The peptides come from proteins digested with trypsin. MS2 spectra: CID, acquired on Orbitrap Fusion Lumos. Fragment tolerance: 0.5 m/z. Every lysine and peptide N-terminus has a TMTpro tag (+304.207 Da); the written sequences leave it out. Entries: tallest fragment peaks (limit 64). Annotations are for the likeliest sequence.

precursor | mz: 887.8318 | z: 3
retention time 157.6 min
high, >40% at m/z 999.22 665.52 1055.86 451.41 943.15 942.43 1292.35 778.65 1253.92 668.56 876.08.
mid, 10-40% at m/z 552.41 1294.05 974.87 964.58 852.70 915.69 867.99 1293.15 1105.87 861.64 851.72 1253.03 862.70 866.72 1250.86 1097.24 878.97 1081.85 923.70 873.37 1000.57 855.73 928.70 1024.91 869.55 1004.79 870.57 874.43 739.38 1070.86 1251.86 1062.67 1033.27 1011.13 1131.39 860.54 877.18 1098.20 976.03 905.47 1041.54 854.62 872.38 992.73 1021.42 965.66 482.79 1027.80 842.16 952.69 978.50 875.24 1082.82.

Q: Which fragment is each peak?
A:
  451.41 y1
  552.41 y2
  665.52 y3
  668.56 b3 or b10-H2O^2
  778.65 y4
  852.70 b5
  915.69 y5
  923.70 b6
  942.43 b14^2
  999.22 b15^2
  1055.86 b16^2
  1062.67 y6
  1097.24 b17-H2O^2

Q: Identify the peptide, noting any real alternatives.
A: SYLALATETVDMFHILTK
P(correct): 0.99

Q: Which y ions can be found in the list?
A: y1, y2, y3, y4, y5 and y6.

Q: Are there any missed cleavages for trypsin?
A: No missed sites.

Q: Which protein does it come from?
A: Ubiquitin conjugation factor E4 B (UBE4B, O95155), residues 1085 to 1102.